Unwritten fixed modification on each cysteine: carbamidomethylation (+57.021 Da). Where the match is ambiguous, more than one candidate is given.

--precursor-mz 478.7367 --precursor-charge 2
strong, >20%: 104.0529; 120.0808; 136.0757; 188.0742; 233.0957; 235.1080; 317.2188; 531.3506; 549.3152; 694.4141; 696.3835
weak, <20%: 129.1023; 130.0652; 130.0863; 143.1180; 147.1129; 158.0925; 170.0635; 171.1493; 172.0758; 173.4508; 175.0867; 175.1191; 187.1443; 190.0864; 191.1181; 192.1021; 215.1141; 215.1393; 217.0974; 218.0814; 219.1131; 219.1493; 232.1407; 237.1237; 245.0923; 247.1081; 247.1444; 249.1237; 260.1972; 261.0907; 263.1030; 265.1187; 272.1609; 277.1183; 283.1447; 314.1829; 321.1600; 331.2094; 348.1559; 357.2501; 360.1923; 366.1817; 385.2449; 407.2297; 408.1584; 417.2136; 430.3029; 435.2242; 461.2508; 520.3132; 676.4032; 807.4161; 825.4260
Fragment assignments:
- F immonium, 120.0808
- y6, 696.3835
- a2, 233.0957
- y5, 549.3152
- M immonium, 104.0529
- b2, 261.0907
- y7, 825.4260
- y1, 175.1191
- internal FAF, 366.1817
- y3, 331.2094
- y2, 232.1407
- y2-NH3, 215.1141
- y3-NH3, 314.1829
- y1-NH3, 158.0925
- internal EFA, 348.1559
- y7-H2O, 807.4161
- y4-NH3, 461.2508
- b3, 408.1584
Proposed peptide: MEFAFVGR - 99%
Calculated mass: 955.4586 Da | Bond coverage: 6 of 7 | Source protein: Probable GTP-binding protein EngB (engB, Q8RHK1)

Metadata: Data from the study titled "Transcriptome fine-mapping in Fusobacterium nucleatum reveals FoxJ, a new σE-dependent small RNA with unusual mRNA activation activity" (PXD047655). Sample origin: Fusobacterium nucleatum subsp. nucleatum ATCC 23726. Recorded for this sample: strain: ATCC 23726; material: cells; genome: NZ_CP028109.1. The digest was prepared with trypsin. Tandem mass spectra were obtained on Orbitrap Fusion by means of HCD fragmentation.